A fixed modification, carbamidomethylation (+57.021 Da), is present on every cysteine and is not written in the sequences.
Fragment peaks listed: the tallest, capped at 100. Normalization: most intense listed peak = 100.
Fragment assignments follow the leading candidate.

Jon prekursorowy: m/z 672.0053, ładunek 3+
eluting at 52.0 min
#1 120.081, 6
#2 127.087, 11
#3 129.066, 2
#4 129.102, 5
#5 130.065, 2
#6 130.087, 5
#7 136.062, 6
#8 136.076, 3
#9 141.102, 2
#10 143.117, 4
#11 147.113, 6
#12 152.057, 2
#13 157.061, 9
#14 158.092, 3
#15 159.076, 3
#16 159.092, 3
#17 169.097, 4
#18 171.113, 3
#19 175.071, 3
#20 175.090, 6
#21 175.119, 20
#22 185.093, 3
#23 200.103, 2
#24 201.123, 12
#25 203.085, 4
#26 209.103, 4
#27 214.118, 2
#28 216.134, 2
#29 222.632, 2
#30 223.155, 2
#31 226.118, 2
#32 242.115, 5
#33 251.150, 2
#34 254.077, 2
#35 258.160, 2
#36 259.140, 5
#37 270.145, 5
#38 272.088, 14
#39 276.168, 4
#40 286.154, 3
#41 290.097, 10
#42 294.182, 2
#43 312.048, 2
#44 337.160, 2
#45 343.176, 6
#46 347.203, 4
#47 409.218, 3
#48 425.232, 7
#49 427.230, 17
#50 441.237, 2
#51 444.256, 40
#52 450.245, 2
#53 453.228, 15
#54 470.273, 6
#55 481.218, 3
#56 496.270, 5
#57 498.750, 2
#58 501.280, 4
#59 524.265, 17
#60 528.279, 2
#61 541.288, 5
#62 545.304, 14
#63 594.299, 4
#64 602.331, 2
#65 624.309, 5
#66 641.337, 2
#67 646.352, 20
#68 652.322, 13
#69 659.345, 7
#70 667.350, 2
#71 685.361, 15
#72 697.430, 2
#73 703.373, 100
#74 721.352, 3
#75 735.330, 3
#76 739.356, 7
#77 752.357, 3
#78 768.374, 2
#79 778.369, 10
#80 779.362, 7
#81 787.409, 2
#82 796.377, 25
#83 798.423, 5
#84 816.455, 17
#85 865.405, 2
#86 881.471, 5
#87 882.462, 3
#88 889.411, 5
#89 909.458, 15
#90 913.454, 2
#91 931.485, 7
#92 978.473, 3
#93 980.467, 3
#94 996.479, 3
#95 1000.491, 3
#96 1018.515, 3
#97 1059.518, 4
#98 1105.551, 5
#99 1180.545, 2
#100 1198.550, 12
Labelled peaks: int(PA-CO) = 141.102; int(GI-CO) = 143.117; int(SS-H2O) = 157.061; y(1)-NH3 = 158.092; int(GT) = 159.076; int(PA) = 169.097; int(GI) = 171.113; int(SS) = 175.071; a(2) = 175.090; y(1) = 175.119; int(AQ) = 200.103; int(IS) = 201.123; b(2) = 203.085; int(HA) = 209.103; y(4)-NH3²⁺ = 214.118; y(4)²⁺ = 222.632; int(LH-CO) = 223.155; int(LH) = 251.150; y(2)-NH3 = 259.140; int(TPA) = 270.145; int(SSD-H2O) = 272.088; y(2) = 276.168; int(SSD) = 290.097; int(HAQ) = 337.160; y(3) = 347.203; a(4) = 425.232; y(4)-NH3 = 427.230; y(4) = 444.256; int(LHAQ) = 450.245; b(4) = 453.228; a(5) = 496.270; b(10)²⁺ = 498.750; b(5) = 524.265; y(5)-NH3 = 528.279; y(5) = 545.304; y(6) = 646.352; b(6) = 652.322; y(7)-H2O = 685.361; y(7) = 703.373; b(7) = 739.356; b(8)-H2O = 778.369; b(8) = 796.377; y(8) = 816.455; a(9) = 881.471; b(9) = 909.458; y(9) = 931.485; y(10) = 1018.515; y(11) = 1105.551; b(12)-H2O = 1180.545; b(12) = 1198.550
Plausible peptides:
1) AMLHAQSGISSDIGTTPATR, probability 99%
Mods: none
Chemical formula: C83H140N26O30S
Cleavages seen: 17 of 19
From protein: YjjI family glycine radical enzyme (PMI2509, B4EWX7)
Residues: 370-389
Protein's organism: Proteus mirabilis
Precursor neutral mass: 2012.994 Da
Probably co-isolated: VWGIHQGSDAFK (2+), giving y(1) = 147.113; b(2) = 286.154; y(2) = 294.182; b(3) = 343.176; y(7) = 752.357; y(8) = 889.411; y(10) = 1059.518

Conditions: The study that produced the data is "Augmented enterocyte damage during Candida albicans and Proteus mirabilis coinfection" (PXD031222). The study's record names Candida albicans and Proteus mirabilis HI4320. The sample: strain: HI4320; medium: KBM cell culture medium; treatment: none (unconditioned medium); time: 5 h. Digestion was done with trypsin. Recorded on Q Exactive HF.